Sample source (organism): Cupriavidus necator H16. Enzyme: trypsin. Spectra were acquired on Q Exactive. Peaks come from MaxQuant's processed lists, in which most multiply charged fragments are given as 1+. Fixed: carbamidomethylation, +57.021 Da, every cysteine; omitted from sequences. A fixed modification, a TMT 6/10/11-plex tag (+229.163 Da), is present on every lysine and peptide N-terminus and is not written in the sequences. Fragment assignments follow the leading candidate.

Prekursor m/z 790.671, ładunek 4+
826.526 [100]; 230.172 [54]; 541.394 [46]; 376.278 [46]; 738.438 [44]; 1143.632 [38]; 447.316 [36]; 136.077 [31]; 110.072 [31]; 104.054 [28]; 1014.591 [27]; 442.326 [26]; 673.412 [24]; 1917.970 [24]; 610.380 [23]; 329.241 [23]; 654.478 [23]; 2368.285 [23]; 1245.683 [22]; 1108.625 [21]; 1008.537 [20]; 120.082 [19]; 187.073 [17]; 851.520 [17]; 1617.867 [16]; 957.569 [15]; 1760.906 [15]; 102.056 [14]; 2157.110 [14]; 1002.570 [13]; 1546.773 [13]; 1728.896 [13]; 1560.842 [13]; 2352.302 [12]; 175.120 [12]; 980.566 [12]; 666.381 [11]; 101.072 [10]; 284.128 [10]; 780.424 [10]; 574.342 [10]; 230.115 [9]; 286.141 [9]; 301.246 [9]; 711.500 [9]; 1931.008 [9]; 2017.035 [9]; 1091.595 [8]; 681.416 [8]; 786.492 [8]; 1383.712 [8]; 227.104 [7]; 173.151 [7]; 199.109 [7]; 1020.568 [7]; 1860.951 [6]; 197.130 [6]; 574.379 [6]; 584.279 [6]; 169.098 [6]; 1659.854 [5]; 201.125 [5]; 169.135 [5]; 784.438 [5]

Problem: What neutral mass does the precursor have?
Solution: It comes to 3158.655 Da, via (m/z − 1.00728) × 4.

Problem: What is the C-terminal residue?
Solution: That is lysine (K).

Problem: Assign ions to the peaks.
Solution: y1 +K at 376.278; y2 +A at 447.316; y3 +Y at 610.380; y4 +A at 681.416; y5 +G at 738.438; y6 +I at 851.520; y7 +E at 980.566; y8 +Q at 1108.625; y9 +H at 1245.683; y12 +PAF at 1560.842; y13 +G at 1617.867; y15 +DQ at 1860.951; y16 +G at 1917.970; y17 +V at 2017.035; b1 +V at 329.241; b2 +L at 442.326; b3 +V at 541.394; b4 +L at 654.478; b5 +G at 711.500; b6 +D at 826.526; b7 +M at 957.569; b8 +G at 1014.591; b9 +E at 1143.632; y8-NH3 at 1091.595; y14-NH3 at 1728.896; a1 at 301.246; int PA at 169.098; int GE at 187.073; int LGD at 286.141; imm(Q) at 101.072; imm(E) at 102.056; imm(M) at 104.054; imm(H) at 110.072; imm(F) at 120.082; imm(Y) at 136.077; intact tag at 230.172

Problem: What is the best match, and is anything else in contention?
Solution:
1. VLVLGDMGEVGDQGPAFHQEIGAYAK (prob. 99%)

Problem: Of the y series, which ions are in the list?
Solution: y1, y2, y3, y4, y5, y6, y7, y8, y9, y12, y13, y15, y16 and y17.

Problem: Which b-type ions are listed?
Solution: b1, b2, b3, b4, b5, b6, b7, b8 and b9.

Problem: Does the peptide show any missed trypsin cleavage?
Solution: Zero.

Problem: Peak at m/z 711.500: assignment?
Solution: The ion b5 accounts for m/z 711.500: the first 5 residues (VLVLG), charge 1+.